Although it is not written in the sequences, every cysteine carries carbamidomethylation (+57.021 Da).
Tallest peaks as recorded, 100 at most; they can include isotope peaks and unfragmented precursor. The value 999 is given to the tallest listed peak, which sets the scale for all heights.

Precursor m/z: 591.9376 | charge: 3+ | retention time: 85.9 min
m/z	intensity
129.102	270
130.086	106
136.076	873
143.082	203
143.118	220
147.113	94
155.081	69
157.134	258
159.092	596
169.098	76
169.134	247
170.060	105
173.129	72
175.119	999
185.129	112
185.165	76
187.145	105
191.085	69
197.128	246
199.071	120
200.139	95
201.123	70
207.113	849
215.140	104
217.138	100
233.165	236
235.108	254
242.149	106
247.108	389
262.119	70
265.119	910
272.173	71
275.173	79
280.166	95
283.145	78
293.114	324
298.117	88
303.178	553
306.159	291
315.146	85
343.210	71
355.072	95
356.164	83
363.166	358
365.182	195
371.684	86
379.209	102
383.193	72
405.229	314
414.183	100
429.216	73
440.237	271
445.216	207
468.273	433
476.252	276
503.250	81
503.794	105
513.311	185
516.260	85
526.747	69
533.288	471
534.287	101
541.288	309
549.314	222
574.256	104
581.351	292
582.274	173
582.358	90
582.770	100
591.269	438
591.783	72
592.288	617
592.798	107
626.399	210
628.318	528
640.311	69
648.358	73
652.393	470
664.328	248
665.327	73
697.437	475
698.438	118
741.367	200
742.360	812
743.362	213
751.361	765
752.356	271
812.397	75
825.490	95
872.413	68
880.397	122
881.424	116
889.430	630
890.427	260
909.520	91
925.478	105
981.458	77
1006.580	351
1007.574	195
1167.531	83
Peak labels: 175.119 y1, 207.113 a2, 751.361 y6, 533.288 y4, 363.166 b3, 405.229 y3, 306.159 y2, 476.252 b4, 235.108 b2, 664.328 y5, 880.397 y7, 534.287 y4 isotope, 516.260 y4-NH3, 981.458 y8, 665.327 y5 isotope
Sequences that fit:
1) SFQLMADTESMQVMR (firm, 99%)
PTMs: none
Elemental formula: C73H120N20O25S3
Mass error: +0.8 ppm
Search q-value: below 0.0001
Protein match: Octaprenyl diphosphate synthase (Pden_2031, A1B3M9)
Protein positions: 128-142
Protein's organism: Paracoccus denitrificans
Precursor neutral mass: 1772.791 Da
Probable co-eluting peptide: GIWQAIVAAPR, charge 2, m/z 591.34; its peaks: 272.173 y2, 343.210 y3, 626.399 y6, 697.437 y7, 1007.574 b10

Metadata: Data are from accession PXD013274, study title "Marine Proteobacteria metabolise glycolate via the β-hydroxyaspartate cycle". Sample source (organism): Paracoccus denitrificans PD1222. Conditions of this sample: strain: PD1222; material: cells; time: mid-exponential phase; extract: SDS lysate, tryptic peptides (SP3). The proteins were cleaved with trypsin. Mass spectrometer used: Q Exactive.